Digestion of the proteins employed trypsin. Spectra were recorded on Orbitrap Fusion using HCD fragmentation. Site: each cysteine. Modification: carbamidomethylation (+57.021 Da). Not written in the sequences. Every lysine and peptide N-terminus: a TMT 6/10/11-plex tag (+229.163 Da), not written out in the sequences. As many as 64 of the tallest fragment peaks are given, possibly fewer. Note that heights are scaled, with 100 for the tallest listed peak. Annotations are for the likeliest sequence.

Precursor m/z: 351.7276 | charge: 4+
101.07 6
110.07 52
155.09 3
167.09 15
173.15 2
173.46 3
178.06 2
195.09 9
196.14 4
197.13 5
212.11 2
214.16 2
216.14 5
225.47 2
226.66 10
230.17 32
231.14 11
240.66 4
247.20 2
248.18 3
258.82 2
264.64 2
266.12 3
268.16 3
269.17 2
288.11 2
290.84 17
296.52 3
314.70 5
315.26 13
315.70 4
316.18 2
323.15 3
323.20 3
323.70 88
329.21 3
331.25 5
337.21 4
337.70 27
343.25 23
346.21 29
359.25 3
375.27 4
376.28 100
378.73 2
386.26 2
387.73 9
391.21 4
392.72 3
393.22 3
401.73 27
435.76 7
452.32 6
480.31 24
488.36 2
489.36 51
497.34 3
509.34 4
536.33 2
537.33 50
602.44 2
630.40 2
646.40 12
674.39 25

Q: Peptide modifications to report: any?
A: No, none to report.

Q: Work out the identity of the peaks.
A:
376.28	y1
489.36	y2
602.44	y3
343.25	b1
480.31	b2
240.66	b2²⁺
537.33	b3
269.17	b3²⁺
674.39	b4
337.70	b4²⁺
225.47	b4³⁺
401.73	b5²⁺
268.16	b5³⁺
359.25	y1-NH3
392.72	b5-H2O²⁺
393.22	b5-NH3²⁺
315.26	a1
452.32	a2
509.34	a3
646.40	a4
167.09	internal HG-CO
195.09	internal HG
266.12	internal HQ
323.15	internal GHQ
101.07	immonium Q
110.07	immonium H
230.17	tag ion

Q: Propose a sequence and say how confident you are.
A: LHGHQILK (confidence 99%)

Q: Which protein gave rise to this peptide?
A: Nuclear pore membrane glycoprotein 210-like (NUP210L, Q5VU65), residues 850 to 857.

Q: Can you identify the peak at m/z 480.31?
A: Ion: b2. m/z: 480.31. Corresponds to the first 2 residues (LH), charge 1+.